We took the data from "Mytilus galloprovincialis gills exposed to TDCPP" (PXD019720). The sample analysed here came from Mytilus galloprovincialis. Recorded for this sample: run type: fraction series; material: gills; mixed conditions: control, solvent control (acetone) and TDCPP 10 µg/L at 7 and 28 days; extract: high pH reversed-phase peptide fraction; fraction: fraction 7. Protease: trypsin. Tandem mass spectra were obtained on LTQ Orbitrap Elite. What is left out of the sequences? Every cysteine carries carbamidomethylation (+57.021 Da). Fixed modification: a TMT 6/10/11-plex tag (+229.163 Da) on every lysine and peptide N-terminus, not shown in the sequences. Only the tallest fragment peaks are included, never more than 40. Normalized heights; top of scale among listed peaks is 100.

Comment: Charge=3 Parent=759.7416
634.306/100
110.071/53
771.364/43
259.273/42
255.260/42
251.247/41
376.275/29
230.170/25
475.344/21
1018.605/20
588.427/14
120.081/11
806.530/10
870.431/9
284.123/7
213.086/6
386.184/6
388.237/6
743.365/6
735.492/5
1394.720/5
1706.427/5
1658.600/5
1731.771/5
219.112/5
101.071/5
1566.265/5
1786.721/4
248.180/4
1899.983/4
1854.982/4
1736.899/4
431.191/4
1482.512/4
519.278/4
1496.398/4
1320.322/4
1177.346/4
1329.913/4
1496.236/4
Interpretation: ASMDHVQFNPDAFLVK
How sure: very strong, 99%
Close rivals: nothing close
Modifications: only the fixed ones; Chemical formula: C98[13C]8H163N23[15N]2O28S; Theoretical neutral mass: 2276.2029 Da; Mass error: +0.0 ppm; From protein: Uncharacterized protein (MGAL_10B001231, A0A8B6GDL8); Protein positions: 320-335; Neutral mass: 2276.203 Da; Order not fixed by the main ion series: A1-S2, Q7-N9, P10-D11
Peak assignments:
  101.071 imm(Q)
  110.071 imm(H)
  120.081 imm(F)
  213.086 internal PD
  219.112 internal AF
  230.170 cleaved tag
  284.123 internal PDA
  376.275 y1
  386.184 b5²⁺
  388.237 b2
  431.191 internal PDAF
  475.344 y2
  519.278 b3
  588.427 y3
  634.306 b4
  735.492 y4
  743.365 a5
  771.364 b5
  806.530 y5
  870.431 b6
  1018.605 y7